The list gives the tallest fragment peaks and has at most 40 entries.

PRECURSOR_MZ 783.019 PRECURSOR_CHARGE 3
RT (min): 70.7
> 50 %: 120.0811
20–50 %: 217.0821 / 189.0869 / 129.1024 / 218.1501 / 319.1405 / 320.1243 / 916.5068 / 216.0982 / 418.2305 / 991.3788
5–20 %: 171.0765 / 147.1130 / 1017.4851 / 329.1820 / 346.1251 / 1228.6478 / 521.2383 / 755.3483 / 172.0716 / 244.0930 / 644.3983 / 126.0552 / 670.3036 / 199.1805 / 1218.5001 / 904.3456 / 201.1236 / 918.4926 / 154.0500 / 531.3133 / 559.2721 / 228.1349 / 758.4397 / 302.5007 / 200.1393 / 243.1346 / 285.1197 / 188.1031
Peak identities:
147.1130 → y1 +K
521.2383 → y5
755.3483 → y7 +PH
904.3456 → y8 +C[Methylthio]
991.3788 → y9 +S
1218.5001 → y11 +NL
217.0821 → b2 +SE
346.1251 → b3 +E
129.1024 → y1-H2O
189.0869 → a2
244.0930 → GAD internal
First choice: SEEAGADILELNLSC[Methylthio]PHGMGEK selected as M+1
Match probability: 0.90
Modifications: methylthio (MMTS) blocking on C15
Chemical formula: C96H156N26O36S3
Monoisotopic mass: 2345.0338 Da
Matched intensity: 33%
Bond coverage: 8 of 21
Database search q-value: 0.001
From protein: Dihydropyrimidine dehydrogenase [NADP(+)] (dpyd-1, Q18164)
Taxon: Caenorhabditis elegans

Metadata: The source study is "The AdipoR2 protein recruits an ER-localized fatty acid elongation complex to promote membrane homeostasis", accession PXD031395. The study's record names Caenorhabditis elegans and Homo sapiens. Sample conditions: material: whole worms; extract: anti-HA immunoprecipitate; method: Q Exactive HF, HCD. Cleavage enzyme: trypsin. Tandem mass spectra were obtained by HCD.